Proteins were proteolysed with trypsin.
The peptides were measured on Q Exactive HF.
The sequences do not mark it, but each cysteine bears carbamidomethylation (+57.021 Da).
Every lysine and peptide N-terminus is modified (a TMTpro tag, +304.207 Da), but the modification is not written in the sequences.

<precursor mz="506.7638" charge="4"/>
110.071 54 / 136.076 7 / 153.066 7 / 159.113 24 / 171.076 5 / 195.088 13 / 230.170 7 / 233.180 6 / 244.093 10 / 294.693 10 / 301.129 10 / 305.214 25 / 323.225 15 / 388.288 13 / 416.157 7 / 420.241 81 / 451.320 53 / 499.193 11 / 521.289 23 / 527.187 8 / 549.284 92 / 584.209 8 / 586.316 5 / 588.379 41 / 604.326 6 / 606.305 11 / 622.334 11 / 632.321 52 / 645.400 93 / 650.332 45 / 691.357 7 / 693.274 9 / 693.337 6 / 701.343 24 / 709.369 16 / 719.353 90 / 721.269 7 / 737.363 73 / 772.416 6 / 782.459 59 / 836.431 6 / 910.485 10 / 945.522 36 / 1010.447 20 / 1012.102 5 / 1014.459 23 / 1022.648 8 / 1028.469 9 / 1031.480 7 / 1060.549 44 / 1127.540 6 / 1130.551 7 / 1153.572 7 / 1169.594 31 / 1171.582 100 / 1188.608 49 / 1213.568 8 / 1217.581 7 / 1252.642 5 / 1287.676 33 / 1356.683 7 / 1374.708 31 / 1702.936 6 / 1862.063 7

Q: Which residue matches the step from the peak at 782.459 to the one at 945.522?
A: The residue matching the gap of 163.063 is tyrosine (Y), residue mass 163.063.

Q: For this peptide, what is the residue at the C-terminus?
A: K, that is, lysine.

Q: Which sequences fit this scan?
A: DETSVQDYHGHK
Est. probability: 0.99

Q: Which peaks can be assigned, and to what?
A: 451.320 y1; 588.379 y2; 294.693 y2++; 645.400 y3; 782.459 y4; 945.522 y5; 1060.549 y6; 1188.608 y7; 1287.676 y8; 1374.708 y9; 420.241 b1; 549.284 b2; 650.332 b3; 737.363 b4; 836.431 b5; 1171.582 y7-NH3; 632.321 b3-H2O; 719.353 b4-H2O; 521.289 a2; 622.334 a3; 709.369 a4; 195.088 int(HG); 244.093 int(QD); 301.129 int(YH); 416.157 int(DYH); 110.071 imm H; 136.076 imm Y; 305.214 whole tag

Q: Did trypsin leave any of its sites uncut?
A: No missed cleavages.

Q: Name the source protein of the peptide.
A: Prolyl endopeptidase (Prep, O70196), residues 12 to 23.